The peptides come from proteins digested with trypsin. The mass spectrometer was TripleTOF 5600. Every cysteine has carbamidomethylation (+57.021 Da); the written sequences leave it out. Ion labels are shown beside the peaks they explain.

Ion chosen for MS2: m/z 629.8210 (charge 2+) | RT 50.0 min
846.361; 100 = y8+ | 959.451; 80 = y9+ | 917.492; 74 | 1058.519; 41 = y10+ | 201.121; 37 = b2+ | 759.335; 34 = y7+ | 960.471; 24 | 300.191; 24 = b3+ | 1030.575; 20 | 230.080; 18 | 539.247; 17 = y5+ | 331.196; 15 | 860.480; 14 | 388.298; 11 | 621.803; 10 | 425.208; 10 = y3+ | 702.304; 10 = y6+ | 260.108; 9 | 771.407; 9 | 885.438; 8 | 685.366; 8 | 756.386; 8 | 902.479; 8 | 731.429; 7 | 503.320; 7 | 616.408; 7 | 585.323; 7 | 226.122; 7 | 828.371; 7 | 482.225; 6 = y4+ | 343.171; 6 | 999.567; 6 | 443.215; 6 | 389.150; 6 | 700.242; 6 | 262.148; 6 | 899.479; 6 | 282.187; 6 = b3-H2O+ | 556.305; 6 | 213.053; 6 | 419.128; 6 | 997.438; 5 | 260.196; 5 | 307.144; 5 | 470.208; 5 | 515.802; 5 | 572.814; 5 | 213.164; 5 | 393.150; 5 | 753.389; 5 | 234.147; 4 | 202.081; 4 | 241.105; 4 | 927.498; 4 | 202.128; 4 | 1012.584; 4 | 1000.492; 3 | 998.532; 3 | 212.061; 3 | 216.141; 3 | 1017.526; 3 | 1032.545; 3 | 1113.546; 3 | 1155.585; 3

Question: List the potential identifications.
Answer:
  SLVLSGYGGYDK (99%)

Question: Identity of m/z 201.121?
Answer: m/z 201.121, ion b2+, the first 2 residues (SL), charge 1+.

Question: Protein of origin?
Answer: Vesicle amine transport 1 (LOC110538156, A0A8C7TE62), residues 62 to 73; the same sequence is also encoded elsewhere (other genes: 2).

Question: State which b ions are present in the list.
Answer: b2 and b3.

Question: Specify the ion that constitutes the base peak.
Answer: The peak at m/z 846.361 comes from y8+, that is, the last 8 residues (SGYGGYDK), charge 1+.